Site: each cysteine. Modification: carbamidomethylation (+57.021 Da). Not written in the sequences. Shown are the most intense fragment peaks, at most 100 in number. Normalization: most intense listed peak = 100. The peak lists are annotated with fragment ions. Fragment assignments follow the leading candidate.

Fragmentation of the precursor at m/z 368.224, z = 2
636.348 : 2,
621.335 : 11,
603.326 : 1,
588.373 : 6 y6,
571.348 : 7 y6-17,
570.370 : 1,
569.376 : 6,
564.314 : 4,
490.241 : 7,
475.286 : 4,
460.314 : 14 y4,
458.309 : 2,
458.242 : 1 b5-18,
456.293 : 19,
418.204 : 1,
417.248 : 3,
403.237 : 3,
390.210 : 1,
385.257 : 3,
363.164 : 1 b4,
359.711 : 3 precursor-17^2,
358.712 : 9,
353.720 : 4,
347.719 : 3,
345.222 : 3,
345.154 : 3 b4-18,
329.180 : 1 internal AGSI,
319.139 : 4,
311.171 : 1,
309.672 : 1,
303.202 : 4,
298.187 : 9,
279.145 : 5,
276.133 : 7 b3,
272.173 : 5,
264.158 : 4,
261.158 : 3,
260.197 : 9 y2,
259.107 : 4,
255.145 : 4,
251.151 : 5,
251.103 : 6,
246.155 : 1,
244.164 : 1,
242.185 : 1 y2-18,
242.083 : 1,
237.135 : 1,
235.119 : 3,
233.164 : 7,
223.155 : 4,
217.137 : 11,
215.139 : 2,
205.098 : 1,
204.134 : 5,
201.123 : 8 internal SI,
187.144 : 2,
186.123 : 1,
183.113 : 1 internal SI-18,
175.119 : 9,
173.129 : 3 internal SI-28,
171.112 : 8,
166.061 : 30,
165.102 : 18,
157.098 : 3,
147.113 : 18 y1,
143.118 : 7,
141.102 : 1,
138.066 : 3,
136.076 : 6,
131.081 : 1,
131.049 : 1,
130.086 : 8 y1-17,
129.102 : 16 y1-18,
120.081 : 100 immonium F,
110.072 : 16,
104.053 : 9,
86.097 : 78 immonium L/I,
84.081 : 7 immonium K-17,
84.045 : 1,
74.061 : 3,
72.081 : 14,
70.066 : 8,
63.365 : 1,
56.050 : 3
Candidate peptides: {"FAGSILK": 0.90}
Mods: none; Bonds covered: 5 of 6; Protein: poly(ADP-ribose) glycohydrolase (PSYICH_LOCUS5615, A0A9P0CJJ8); Position in protein: 638-644; Organism: Psylliodes chrysocephalus

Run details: Sample origin: Psylliodes chrysocephalus. Experimental condition: material: whole body, adult females (pool of 4). The digestion used trypsin. These are HCD spectra acquired on Q Exactive.